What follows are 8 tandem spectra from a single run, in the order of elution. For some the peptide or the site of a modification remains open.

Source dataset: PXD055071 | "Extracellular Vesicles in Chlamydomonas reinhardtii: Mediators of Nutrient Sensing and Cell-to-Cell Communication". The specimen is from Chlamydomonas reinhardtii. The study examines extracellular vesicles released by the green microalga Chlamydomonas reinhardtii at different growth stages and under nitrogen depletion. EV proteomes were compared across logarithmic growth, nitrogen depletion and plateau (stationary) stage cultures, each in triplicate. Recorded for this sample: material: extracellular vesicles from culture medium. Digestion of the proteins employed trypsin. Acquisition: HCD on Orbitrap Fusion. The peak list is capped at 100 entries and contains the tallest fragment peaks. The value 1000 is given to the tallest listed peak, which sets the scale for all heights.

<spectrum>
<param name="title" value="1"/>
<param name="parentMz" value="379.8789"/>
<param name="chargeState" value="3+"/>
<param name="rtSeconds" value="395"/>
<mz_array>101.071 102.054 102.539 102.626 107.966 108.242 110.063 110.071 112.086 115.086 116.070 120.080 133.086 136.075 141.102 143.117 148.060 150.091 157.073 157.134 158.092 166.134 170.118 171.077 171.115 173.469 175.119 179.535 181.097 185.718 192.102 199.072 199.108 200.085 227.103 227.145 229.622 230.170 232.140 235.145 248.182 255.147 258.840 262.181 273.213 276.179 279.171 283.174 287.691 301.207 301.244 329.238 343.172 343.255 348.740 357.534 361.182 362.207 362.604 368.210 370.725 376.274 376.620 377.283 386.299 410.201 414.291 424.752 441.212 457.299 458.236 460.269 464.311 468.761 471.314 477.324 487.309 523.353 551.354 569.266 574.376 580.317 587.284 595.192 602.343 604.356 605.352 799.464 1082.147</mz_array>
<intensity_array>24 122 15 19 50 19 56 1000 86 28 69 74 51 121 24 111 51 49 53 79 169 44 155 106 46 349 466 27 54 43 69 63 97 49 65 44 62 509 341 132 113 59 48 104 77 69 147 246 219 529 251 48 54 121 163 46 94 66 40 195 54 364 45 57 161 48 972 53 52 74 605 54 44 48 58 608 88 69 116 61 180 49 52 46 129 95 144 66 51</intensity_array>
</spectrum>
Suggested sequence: [+229.1629]-ALHEPEGR (probable, 95%)
Modified residues: a TMT 6/10/11-plex tag on the N-terminus
Mass error: +0.7 ppm
Explained intensity: 49%
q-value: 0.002
From protein: NAD(P)-binding domain-containing protein (CHLRE_13g578650v5, A0A2K3D072)
Marked peaks:
110.07 → imm. H
414.29 → b2
458.24 → y4
301.21 → b1
230.17 → tag ion
175.12 → y1
232.14 → y2
158.09 → y1-NH3
386.30 → a2
102.05 → imm. E
551.35 → b3
199.11 → int(EP-CO)
361.18 → y3
112.09 → imm. R-NH3
273.21 → a1
523.35 → a3
276.18 → b3^2
227.10 → int(EP)
229.62 → y4^2
569.27 → y5-H2O
343.17 → y3-H2O
181.10 → y3^2
587.28 → y5
441.21 → y4-NH3

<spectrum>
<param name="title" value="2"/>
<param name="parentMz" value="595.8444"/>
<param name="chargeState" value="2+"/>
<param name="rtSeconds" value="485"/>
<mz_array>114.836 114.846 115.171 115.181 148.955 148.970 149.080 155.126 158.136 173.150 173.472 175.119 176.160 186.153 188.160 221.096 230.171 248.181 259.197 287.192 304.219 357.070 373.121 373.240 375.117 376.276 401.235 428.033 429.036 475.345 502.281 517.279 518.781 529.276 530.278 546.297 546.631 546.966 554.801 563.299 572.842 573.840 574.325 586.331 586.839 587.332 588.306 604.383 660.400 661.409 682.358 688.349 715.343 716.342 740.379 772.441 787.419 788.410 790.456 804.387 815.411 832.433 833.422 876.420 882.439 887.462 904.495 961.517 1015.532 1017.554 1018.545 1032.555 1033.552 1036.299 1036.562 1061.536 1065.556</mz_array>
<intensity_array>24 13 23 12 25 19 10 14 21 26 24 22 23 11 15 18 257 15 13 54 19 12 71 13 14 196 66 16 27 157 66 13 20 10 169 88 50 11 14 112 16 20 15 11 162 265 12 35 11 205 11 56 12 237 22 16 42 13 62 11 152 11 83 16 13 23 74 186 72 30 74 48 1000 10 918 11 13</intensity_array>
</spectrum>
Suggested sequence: [+229.1629]-GNEGEVK[+229.1629] (probable, 95%)
Modified residues: a TMT 6/10/11-plex tag on the N-terminus and a TMT 6/10/11-plex tag on K7
Mass error: +2.9 ppm
Explained intensity: 40%
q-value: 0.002
From protein: Plasma membrane ATPase (PMA2, Q93Z22)
Marked peaks:
587.33 → precursor-NH3^2
230.17 → tag ion
716.34 → b5
661.41 → y4
376.28 → y1
530.28 → b3
586.84 → precursor-H2O^2
475.35 → y2
815.41 → b6
904.50 → y6
502.28 → a3
401.24 → b2
790.46 → y5
688.35 → a5
287.19 → b1
787.42 → a6
604.38 → y3
887.46 → y6-NH3
772.44 → y5-H2O
373.24 → a2
259.20 → a1

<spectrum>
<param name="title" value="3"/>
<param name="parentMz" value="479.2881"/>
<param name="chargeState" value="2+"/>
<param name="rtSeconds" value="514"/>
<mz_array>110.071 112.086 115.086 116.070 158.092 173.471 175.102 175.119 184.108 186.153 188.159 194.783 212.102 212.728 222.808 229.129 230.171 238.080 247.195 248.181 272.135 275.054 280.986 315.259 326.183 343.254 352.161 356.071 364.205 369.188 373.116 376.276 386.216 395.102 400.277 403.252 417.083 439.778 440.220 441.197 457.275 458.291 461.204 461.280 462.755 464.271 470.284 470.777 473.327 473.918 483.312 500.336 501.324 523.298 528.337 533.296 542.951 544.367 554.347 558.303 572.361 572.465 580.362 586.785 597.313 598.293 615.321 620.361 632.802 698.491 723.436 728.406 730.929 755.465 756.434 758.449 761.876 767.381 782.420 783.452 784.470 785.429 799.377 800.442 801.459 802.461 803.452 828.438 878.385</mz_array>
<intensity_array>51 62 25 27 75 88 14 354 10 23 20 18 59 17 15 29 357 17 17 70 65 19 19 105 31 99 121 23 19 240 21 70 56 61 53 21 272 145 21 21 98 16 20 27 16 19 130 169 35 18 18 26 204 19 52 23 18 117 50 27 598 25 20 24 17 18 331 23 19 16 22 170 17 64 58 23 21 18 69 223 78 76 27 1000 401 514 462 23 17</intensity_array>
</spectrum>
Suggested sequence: [+229.1629]-LGTAPNR (possible, 55%)
Marked peaks:
572.36 → b4
230.17 → tag ion
175.12 → y1
615.32 → y6
369.19 → y3-NH3
783.45 → b6
501.32 → b3
470.78 → precursor-NH3^2
470.28 → precursor-H2O^2
544.37 → a4
315.26 → a1
343.25 → b1
158.09 → y1-NH3
272.14 → y2-NH3
755.47 → a6
112.09 → imm. R-NH3
386.22 → y3
400.28 → b2
554.35 → b4-H2O
473.33 → a3
229.13 → y4^2
558.30 → y5
440.22 → y4-NH3
598.29 → y6-NH3
483.31 → b3-H2O
597.31 → y6-H2O

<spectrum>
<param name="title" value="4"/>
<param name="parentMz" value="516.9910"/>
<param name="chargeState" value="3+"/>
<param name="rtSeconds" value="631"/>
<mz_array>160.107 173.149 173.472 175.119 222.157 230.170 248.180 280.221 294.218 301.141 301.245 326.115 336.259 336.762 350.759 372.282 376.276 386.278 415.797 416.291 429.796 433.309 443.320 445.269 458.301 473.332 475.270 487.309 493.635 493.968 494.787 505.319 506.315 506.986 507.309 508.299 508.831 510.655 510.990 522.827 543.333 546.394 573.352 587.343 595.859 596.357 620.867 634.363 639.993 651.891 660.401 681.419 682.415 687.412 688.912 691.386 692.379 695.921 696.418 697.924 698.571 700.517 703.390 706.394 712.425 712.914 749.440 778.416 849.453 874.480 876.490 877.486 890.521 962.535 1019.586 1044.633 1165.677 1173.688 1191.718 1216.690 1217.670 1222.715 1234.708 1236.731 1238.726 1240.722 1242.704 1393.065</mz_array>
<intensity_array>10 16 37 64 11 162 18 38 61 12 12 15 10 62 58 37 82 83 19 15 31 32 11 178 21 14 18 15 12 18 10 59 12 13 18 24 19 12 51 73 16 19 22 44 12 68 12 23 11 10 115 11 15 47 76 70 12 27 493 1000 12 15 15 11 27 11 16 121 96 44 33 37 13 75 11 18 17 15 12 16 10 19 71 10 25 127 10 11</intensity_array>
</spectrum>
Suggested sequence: [+229.1629]-K[+229.1629]IASGEEK[+229.1629] (confident, 98%)
Modified residues: a TMT 6/10/11-plex tag on the N-terminus, a TMT 6/10/11-plex tag on K1 and a TMT 6/10/11-plex tag on K8
Mass error: +1.3 ppm
Explained intensity: 26%
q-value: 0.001
From protein: Acetyl-coenzyme A synthetase (CHLRE_07g353450v5, A8JFR9)
Marked peaks:
230.17 → tag ion
778.42 → y5
849.45 → y6
386.28 → b3^2
376.28 → y1
962.54 → y7
522.83 → b6^2
691.39 → y4
294.22 → b1^2
505.32 → y2
350.76 → b2^2
510.99 → precursor-H2O^3
587.34 → b7^2
429.80 → b4^2
634.36 → y3
458.30 → b5^2
700.52 → b2
487.31 → y2-H2O
1173.69 → b7

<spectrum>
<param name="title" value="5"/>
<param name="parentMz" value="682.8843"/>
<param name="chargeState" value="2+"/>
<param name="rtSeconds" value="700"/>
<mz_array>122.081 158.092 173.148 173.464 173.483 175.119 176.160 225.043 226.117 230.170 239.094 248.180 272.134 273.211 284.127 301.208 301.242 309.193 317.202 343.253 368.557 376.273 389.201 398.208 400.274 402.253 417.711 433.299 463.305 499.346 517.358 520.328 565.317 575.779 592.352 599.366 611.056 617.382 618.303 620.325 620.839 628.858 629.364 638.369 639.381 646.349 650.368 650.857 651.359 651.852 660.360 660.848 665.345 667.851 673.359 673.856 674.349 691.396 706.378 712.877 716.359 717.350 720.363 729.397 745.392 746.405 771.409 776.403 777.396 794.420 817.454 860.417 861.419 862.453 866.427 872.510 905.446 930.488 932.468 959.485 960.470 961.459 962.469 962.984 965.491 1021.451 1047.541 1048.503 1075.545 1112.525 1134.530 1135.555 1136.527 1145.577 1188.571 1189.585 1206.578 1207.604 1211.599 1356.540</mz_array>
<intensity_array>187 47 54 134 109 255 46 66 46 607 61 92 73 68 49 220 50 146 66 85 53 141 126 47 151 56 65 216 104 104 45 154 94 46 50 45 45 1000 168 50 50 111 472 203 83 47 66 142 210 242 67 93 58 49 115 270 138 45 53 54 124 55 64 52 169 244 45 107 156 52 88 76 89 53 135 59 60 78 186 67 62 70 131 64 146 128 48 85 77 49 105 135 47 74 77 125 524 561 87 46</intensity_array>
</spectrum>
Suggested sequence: [+229.1629]-AVVC[+57.0215]GTDGK[+229.1629] (likely, 70%)
Marked peaks:
230.17 → tag ion
301.21 → b1
433.30 → y2
932.47 → b7
400.27 → b2
965.49 → y7
376.27 → y1
866.43 → y6
499.35 → b3
817.45 → b6
273.21 → a1
1047.54 → y8-NH3

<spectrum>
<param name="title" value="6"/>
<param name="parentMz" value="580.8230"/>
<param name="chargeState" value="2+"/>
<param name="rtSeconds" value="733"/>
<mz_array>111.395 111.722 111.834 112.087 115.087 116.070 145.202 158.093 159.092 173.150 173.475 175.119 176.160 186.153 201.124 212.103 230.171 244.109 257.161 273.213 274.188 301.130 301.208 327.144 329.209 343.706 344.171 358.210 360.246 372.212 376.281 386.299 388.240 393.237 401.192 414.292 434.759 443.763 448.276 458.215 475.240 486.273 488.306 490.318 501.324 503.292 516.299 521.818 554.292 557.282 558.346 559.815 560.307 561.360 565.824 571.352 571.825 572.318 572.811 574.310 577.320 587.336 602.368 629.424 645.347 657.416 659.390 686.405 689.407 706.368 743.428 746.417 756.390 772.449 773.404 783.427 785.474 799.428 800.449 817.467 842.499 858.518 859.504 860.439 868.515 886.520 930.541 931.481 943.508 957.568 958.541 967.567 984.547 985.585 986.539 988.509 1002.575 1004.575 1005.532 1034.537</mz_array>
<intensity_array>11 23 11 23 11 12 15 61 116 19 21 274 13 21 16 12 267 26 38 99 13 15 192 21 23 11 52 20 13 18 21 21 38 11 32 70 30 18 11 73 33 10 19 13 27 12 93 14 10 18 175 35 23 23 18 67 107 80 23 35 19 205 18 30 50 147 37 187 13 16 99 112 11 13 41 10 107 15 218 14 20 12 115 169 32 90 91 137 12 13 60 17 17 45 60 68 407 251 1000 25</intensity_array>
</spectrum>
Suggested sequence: [+229.1629]-ASQAVGGWR (confident, 99%)
Modified residues: a TMT 6/10/11-plex tag on the N-terminus
Mass error: +1.2 ppm
Explained intensity: 37%
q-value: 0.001
From protein: Endoglucanase (CHLRE_17g730550v5, A0A2K3CQY0)
Marked peaks:
175.12 → y1
230.17 → tag ion
800.45 → b7
587.34 → b4
301.21 → b1
686.41 → b5
860.44 → y8
159.09 → imm. W
273.21 → a1
743.43 → b6
516.30 → b3
458.22 → y4-NH3
158.09 → y1-NH3
344.17 → y2-NH3
645.35 → y6
773.40 → y7
388.24 → b2
574.31 → y5
475.24 → y4
401.19 → y3-NH3
112.09 → imm. R-NH3
488.31 → a3
557.28 → y5-NH3
301.13 → int(GGW)
360.25 → a2
772.45 → a7
783.43 → b7-NH3

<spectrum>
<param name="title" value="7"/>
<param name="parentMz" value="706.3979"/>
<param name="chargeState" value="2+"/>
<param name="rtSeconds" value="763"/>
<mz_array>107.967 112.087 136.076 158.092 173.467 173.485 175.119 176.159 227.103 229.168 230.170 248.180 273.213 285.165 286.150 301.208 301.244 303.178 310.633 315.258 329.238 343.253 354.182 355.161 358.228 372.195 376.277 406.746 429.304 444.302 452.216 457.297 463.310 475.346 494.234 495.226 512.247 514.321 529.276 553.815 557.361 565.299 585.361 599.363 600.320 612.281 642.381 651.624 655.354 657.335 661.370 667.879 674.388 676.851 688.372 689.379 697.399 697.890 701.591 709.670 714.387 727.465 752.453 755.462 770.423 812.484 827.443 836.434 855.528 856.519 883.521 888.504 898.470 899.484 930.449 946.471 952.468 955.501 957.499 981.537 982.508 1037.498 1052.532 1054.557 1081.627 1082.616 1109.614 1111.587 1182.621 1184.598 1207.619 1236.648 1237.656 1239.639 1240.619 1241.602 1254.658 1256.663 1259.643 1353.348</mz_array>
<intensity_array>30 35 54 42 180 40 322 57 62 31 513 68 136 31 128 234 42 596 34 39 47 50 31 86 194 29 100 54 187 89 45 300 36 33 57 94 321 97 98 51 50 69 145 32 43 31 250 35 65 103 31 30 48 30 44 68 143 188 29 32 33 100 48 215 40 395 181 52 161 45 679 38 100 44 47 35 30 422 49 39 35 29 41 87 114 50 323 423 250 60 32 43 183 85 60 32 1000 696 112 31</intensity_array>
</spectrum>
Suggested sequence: [+229.1629]-AGVGAGLGAPEQR (confident, 99%)
Modified residues: a TMT 6/10/11-plex tag on the N-terminus
Mass error: +2.1 ppm
Explained intensity: 61%
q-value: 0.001
From protein: U3 small nucleolar RNA-associated protein 15 C-terminal domain-containing protein (CHLRE_03g196850v5, A0A2K3DYQ4)
Marked peaks:
883.52 → b9
303.18 → y2
230.17 → tag ion
1111.59 → y12
955.50 → y10
812.48 → b8
1109.61 → b11
175.12 → y1
512.25 → y4-NH3
457.30 → b3
642.38 → b6
301.21 → b1
755.46 → b7
358.23 → b2
697.89 → precursor-NH3^2
429.30 → a3
1237.66 → b12
827.44 → y8
855.53 → a9
585.36 → b5
697.40 → precursor-H2O^2
273.21 → a1
286.15 → y2-NH3
1081.63 → a11
657.34 → y6
727.47 → a7
898.47 → y9
529.28 → y4
514.32 → b4
1054.56 → y11
355.16 → int(PEQ)
227.10 → int(PE)
557.36 → a5
600.32 → y5
158.09 → y1-NH3
770.42 → y7
112.09 → imm. R-NH3
285.17 → y2-H2O

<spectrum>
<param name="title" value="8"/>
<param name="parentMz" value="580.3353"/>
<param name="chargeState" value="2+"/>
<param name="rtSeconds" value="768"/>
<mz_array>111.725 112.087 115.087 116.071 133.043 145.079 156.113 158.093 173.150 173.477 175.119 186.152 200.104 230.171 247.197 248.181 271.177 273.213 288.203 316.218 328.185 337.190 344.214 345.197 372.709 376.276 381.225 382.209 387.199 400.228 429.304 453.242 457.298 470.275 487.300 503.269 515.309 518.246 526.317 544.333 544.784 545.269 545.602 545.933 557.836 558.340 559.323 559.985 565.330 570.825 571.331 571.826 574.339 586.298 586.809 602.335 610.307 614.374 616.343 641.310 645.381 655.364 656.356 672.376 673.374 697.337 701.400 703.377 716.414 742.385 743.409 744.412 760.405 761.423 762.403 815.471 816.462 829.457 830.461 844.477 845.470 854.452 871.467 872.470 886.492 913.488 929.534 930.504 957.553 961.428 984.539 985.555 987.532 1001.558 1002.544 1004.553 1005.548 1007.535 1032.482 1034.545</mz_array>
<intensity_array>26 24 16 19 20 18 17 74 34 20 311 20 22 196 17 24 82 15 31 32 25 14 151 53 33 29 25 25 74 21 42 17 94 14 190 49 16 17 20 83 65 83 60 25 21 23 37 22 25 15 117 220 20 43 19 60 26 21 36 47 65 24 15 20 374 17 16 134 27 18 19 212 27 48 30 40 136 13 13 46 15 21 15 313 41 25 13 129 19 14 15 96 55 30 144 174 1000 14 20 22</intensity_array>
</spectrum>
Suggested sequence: [+229.1629]-DGLVSAGGVR (likely, 65%) or [+229.1629]-GSALDQALR (unlikely, 5%)
Marked peaks for the leading candidate:
175.12 → y1
571.83 → precursor-NH3^2
230.17 → tag ion
487.30 → a3
571.33 → precursor-H2O^2
985.56 → b9
158.09 → y1-NH3
645.38 → y7
345.20 → b1
886.49 → b8
815.47 → y9
112.09 → imm. R-NH3
614.37 → b4
957.55 → a9
515.31 → b3
701.40 → b5
830.46 → b7 isotope
829.46 → b7